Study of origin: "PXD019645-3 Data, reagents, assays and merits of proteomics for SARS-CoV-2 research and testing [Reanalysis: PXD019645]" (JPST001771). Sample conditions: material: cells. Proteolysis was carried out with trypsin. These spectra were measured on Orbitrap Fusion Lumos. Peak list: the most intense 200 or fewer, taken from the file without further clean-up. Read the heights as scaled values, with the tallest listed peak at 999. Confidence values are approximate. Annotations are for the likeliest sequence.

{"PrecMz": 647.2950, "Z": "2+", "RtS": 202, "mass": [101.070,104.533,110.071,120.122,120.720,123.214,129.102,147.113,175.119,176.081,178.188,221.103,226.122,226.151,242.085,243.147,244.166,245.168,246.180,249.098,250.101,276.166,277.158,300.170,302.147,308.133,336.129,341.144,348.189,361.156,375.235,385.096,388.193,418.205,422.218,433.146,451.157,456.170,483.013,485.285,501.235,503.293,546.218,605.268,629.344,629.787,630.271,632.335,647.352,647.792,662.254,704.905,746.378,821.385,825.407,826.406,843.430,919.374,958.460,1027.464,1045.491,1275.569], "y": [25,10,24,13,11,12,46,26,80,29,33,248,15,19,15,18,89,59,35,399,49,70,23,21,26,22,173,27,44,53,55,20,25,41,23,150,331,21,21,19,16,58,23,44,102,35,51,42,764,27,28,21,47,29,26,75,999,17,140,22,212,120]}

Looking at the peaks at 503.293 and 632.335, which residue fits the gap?
The gap equals 129.042 and corresponds to glutamate (E), which has a residue mass of 129.043.

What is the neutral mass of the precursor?
The calculation (m/z − 1.00728) × 2 returns 1292.575 Da.

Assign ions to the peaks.
843.43 is y7 | 249.10 is b2 | 451.16 is b4 | 221.10 is a2 | 1045.49 is y9 | 336.13 is b3 | 433.15 is b4-H2O | 958.46 is y8 | 175.12 is y1 | 826.41 is y7-NH3 | 276.17 is y2 | 503.29 is y4 | 375.24 is y3 | 250.10 is b2 iso1 | 746.38 is y6 | 632.34 is y5 | 662.25 is b6 | 341.14 is internal PNE | 101.07 is imm(Q) | 110.07 is imm(H) | 422.22 is y7^2 | 308.13 is a3 | 456.17 is internal DPNE | 485.29 is y4-H2O

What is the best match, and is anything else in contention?
[-17.0265]-QHSDPNEQVTR (0.99)

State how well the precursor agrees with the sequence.
Calculated m/z: 647.2945; error: +0.7 ppm.

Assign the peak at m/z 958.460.
m/z 958.460 is labelled y8, which refers to the last 8 residues (DPNEQVTR), charge 1+.